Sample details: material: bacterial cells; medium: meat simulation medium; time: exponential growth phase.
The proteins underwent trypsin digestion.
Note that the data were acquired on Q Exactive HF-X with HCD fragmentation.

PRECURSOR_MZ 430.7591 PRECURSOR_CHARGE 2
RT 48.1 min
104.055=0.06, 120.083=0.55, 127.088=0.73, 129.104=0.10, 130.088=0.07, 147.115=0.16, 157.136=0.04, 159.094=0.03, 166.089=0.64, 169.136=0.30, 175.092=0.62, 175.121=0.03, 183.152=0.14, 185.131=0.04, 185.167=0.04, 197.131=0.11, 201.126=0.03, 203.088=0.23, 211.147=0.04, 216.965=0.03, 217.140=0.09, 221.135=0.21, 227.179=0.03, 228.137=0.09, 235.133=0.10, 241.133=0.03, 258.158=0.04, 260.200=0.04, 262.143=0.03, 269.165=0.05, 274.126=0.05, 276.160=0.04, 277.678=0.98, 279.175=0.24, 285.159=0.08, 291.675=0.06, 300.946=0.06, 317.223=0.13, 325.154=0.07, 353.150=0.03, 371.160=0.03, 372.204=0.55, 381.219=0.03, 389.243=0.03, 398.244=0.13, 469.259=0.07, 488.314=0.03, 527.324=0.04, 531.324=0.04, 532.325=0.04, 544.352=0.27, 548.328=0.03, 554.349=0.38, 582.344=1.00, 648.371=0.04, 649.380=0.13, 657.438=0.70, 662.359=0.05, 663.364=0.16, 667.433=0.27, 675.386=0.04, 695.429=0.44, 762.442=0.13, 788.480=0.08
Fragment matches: 166.089 (y(1) +F), 279.175 (y(2) +I), 258.158 (b(2) +TR), 372.204 (b(3) +N), 469.259 (b(4) +P), 235.133 (b(4)^2), 582.344 (b(5) +I), 291.675 (b(5)^2), 695.429 (b(6) +I), 241.133 (b(2)-NH3), 554.349 (a(5)), 667.433 (a(6)), 120.083 (immonium F)
Match: TRNPIIF
Certainty: fairly confident, 90%
Calculated monoisotopic mass: 859.4916 Da | Matched intensity: 39% | Bonds covered: 5 of 6 | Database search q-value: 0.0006 | Observed mass: 859.504 Da | Cleavage: one end was not made by the enzyme